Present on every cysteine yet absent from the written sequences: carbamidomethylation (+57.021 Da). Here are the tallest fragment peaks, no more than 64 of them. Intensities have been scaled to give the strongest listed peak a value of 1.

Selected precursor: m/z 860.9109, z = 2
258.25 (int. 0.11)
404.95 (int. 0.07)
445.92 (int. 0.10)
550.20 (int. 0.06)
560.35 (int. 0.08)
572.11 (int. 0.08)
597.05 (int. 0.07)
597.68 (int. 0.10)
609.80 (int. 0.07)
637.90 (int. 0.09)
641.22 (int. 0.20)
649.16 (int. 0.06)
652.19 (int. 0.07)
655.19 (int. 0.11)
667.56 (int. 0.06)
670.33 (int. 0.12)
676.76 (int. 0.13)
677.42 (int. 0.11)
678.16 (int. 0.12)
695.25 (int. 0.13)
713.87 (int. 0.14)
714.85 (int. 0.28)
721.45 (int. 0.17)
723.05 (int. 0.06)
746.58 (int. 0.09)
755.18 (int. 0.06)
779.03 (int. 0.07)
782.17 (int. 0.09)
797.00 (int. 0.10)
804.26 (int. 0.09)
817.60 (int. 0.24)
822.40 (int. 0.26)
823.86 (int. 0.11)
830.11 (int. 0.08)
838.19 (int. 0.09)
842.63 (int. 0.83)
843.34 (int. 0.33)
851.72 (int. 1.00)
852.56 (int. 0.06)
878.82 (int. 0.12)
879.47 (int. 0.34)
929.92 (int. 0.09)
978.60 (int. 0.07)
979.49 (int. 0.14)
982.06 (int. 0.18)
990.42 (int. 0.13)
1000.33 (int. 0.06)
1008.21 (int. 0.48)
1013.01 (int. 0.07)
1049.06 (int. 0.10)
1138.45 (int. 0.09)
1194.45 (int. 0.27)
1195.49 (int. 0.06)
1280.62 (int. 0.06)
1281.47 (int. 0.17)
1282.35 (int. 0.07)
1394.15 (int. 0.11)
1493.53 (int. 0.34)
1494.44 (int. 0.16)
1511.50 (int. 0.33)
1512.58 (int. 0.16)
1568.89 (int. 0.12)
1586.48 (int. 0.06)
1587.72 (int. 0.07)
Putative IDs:
#1 EYFSWEGTFQHVGK[Label:13C(6)] [confident]
Elemental formula: C75[13C]6H107N19O23 | Calculated monoisotopic mass: 1719.7988 Da | Precursor error: +4.9 ppm | Intensity explained: 56% | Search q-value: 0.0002 | Organism: Mus musculus | Residues whose order the peaks leave open: E1-Y2, F9-V12, G13-K14
Identified fragments:
| m/z | ion |
|---|---|
| 721.45 | y6 |
| 822.40 | y7 |
| 879.47 | y8 |
| 1008.21 | y9 |
| 1194.45 | y10 |
| 597.68 | y10^2 |
| 1281.47 | y11 |
| 641.22 | y11^2 |
| 714.85 | y12^2 |
| 842.63 | b6 |
| 1000.33 | b8 |
| 1511.50 | b12 |
| 990.42 | y9-H2O |
| 695.25 | b5-H2O |
| 1493.53 | b12-H2O |
| 851.72 | precursor-H2O^2 |
| 1195.49 | y10+i |
| 1282.35 | y11+i |
| 1494.44 | b12-H2O+i |
| 1512.58 | b12+i |

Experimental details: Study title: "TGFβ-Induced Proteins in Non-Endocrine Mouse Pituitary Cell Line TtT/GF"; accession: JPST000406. The sample was taken from Mus musculus. The peptides result from digestion with trypsin. The measurements were made on LTQ Orbitrap. Fragment masses are of low resolution, good to about 0.5 m/z.